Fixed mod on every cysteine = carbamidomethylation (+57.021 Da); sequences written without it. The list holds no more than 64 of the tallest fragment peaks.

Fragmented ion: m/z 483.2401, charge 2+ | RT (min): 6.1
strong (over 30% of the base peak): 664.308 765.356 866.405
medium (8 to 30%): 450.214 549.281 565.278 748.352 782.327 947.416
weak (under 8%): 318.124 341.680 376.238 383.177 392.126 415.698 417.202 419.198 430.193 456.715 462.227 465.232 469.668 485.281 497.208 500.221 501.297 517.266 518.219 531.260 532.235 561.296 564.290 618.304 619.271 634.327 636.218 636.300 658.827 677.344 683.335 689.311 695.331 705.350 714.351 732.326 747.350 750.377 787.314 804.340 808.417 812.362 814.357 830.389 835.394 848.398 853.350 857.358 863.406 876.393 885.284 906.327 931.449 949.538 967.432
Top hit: VTTDVTDSK
Assignment confidence: high, 99%
Lower-ranked matches: none
Chemical formula: C39H68N10O18
Calculated monoisotopic mass: 964.4713 Da
Explained intensity: 55%
Cleavages seen: 6 of 8
Precursor neutral mass: 964.466 Da
Residues the ladder does not order: T6-D7, S8-K9
Ion assignments:
int TTD: 318.124
y7++: 383.177
b4: 417.202
y4: 450.214
y5: 549.281
y6: 664.308
b7: 732.326
y7-H2O: 747.350
y7: 765.356
y8-H2O: 848.398
y8: 866.405

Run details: Species: Periconia digitata. Experimental condition: strain: Y3 (CNCM I-4278); material: mycelium. Proteins were cut into peptides with trypsin. Run on timsTOF Pro.